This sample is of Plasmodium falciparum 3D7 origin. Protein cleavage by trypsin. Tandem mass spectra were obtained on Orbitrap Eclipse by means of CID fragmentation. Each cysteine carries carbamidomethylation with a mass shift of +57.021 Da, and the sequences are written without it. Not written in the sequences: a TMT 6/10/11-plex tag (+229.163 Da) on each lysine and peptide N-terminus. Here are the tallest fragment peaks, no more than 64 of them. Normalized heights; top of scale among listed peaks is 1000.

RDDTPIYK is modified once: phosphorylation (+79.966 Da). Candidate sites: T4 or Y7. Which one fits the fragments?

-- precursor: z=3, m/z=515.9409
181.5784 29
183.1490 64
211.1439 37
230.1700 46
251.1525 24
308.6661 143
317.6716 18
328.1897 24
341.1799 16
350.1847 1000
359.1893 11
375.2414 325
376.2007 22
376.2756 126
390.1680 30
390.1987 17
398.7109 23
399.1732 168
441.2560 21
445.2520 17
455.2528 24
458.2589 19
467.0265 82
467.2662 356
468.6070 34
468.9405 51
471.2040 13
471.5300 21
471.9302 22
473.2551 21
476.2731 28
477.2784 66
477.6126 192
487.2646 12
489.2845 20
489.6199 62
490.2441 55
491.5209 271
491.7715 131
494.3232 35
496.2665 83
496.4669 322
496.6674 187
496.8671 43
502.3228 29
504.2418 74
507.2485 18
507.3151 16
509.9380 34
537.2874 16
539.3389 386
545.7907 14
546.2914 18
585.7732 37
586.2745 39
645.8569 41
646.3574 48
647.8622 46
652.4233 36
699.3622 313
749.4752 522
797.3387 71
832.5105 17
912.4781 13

Placement on T4 fits y4++ at 375.2414, y2 at 539.3389 and y4 at 749.4752; placement on Y7 does not. The modification is located at T4, i.e. RDDT(ph)PIYK.

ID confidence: very high
Fragment matches:
183.1490	PI-CO internal
211.1439	PI internal
230.1700	whole tag
251.1525	b2++
308.6661	b3++
350.1847	b4-H3PO4++
375.2414	y4++
376.2756	y1
390.1680	b4-H2O++
398.7109	b5-H3PO4++
399.1732	b4++
455.2528	b6-H3PO4++
504.2418	b6++
509.9380	prec-H2O+++
539.3389	y2
585.7732	b7++
586.2745	b7++ isotope
652.4233	y3
699.3622	b4-H3PO4
749.4752	y4
797.3387	b4
832.5105	y5-H3PO4
912.4781	y5-H2O